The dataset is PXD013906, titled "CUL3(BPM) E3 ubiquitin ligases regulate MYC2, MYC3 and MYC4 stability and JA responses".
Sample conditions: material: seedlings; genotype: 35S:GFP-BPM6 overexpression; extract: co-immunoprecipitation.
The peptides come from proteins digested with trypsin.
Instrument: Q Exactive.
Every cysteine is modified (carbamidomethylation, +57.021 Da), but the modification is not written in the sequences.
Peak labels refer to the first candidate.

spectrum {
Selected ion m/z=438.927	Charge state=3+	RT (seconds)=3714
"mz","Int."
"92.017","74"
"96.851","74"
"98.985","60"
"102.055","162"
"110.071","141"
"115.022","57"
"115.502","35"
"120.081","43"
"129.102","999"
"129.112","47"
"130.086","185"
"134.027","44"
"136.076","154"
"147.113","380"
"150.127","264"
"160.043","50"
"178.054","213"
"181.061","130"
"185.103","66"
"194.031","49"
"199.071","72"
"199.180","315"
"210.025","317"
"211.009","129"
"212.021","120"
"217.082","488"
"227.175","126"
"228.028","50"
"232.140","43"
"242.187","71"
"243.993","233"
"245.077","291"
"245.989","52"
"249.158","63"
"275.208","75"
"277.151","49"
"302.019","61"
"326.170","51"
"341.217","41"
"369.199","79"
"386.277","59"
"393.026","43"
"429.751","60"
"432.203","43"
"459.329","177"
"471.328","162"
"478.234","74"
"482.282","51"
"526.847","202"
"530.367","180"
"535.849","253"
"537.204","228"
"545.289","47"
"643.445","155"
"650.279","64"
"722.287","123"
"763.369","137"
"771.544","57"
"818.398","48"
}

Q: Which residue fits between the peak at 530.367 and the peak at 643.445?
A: The residue matching the gap of 113.078 is leucine or isoleucine (L/I), residue mass 113.084.

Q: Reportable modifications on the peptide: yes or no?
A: None to report.

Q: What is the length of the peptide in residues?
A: It has 12 residues.

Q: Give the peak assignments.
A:
- 102.055: immonium E
- 129.102: y1-H2O+
- 130.086: y1-NH3+
- 147.113: y1+
- 217.082: a2+
- 245.077: b2+
- 275.208: y2+
- 386.277: y7++
- 459.329: y4+
- 471.328: y9++
- 526.847: y10-H2O++
- 530.367: y5+
- 535.849: y10++
- 643.445: y6+
- 771.544: y7+

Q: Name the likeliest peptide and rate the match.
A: DEEGLKLAALKK (99%)

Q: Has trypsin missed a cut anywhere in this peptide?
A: Yes: after K6 and K11 (2 in all).

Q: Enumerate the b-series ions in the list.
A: b2.

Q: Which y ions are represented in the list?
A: y1, y2, y4, y5, y6, y7, y9 and y10.